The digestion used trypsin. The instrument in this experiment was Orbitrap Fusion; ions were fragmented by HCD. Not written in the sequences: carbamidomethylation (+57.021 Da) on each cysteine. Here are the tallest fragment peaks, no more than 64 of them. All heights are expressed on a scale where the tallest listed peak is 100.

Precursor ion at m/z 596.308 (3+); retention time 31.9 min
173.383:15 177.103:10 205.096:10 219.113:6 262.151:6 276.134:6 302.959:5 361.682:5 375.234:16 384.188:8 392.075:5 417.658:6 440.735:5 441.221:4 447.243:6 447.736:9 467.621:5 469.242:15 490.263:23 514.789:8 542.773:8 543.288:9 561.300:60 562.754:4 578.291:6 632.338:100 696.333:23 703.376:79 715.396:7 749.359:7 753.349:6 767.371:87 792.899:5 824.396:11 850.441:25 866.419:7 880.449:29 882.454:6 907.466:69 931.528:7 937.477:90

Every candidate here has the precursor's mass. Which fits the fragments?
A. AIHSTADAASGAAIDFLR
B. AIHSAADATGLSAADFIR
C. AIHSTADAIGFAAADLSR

Final answer: C, AIHSTADAIGFAAADLSR.

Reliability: near certain
Assigned peaks:
177.103	internal GF-CO
205.096	internal GF
219.113	internal FA
262.151	y2
276.134	internal GFA
375.234	y3
384.188	b8++
440.735	b9++
469.242	b10++
490.263	y4
542.773	b11++
543.288	y5-H2O
561.300	y5
578.291	b12++
632.338	y6
696.333	b7
703.376	y7
749.359	b8-H2O
767.371	b8
792.899	y16-H2O++
850.441	y8
880.449	b9
907.466	y9
937.477	b10